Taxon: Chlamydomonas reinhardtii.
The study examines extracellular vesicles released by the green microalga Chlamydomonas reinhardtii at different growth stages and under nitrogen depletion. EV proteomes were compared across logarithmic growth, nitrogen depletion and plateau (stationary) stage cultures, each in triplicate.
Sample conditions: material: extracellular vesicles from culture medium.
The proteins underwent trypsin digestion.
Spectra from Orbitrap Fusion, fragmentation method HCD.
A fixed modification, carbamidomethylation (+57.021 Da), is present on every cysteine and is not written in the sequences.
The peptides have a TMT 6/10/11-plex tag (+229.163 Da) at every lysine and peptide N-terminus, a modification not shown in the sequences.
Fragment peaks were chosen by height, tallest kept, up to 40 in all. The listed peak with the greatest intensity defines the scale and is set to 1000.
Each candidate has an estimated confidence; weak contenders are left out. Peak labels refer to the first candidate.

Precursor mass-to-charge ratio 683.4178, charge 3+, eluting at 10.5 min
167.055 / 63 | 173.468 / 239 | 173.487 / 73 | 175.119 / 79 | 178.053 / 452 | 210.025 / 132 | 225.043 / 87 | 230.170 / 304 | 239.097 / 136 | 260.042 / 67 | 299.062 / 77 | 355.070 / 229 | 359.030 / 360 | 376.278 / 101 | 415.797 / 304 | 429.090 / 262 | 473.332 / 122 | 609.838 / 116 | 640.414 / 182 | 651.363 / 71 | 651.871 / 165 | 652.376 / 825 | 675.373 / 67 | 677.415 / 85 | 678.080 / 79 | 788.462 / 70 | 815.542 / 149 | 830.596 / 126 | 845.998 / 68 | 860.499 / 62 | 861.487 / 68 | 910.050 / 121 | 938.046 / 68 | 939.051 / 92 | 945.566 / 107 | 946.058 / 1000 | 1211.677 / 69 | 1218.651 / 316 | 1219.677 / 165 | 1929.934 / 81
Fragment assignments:
| m/z | ion |
|---|---|
| 376.278 | y1 +K |
| 473.332 | y2 +P |
| 830.596 | y3 +K |
| 415.797 | y3²⁺ |
| 860.499 | y8²⁺ |
| 815.542 | b3 +VKE |
| 1218.651 | b6 +QCD |
| 609.838 | b6²⁺ |
| 788.462 | b7²⁺ +K |
| 677.415 | parent-H2O³⁺ |
| 230.170 | cleaved tag |
Likeliest peptide: VKEQCDKPK
How sure: 99%
Error: +2.2 ppm; Share of listed intensity explained: 24%; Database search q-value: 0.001; Species: Chlamydomonas reinhardtii; Stretches of unproven order: K2-E3, Q4-D6